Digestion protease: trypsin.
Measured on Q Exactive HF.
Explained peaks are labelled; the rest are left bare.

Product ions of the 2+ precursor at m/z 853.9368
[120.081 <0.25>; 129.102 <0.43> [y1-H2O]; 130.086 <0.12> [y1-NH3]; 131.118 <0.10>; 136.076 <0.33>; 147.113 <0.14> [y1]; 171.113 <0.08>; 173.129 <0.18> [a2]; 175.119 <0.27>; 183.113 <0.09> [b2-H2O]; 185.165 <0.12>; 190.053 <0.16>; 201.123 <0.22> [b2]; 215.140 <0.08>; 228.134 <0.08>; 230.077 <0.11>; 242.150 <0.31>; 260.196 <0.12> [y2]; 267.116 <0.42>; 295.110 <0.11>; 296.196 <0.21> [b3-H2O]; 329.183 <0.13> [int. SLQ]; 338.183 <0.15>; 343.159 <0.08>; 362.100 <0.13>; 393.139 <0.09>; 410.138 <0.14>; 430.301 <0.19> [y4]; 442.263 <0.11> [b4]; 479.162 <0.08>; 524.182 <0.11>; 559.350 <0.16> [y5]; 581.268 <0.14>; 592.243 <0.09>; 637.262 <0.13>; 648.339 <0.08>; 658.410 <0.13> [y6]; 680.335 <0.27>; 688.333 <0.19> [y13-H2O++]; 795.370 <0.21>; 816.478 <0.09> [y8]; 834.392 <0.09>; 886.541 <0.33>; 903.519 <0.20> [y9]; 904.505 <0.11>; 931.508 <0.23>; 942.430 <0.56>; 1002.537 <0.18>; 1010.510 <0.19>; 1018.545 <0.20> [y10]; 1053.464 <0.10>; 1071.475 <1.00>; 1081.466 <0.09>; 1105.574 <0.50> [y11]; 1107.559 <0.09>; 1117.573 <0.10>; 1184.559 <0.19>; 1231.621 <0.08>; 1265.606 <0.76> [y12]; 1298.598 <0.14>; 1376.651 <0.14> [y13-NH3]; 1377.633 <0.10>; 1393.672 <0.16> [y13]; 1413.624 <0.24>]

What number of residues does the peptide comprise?
Number of residues: 16.

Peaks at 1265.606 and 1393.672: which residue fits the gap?
Spacing 128.066 -> glutamine (Q), residue mass 128.059.

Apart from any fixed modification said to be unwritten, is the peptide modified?
Yes. Modification(s): carbamidomethylation on C5.

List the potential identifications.
LSLQC[+57.0215]SDSSAVEGLLK [high]

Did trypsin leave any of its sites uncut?
No site was missed.

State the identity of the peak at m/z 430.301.
The signal at m/z 430.301 is annotated y4: the last 4 residues (GLLK), charge 1+.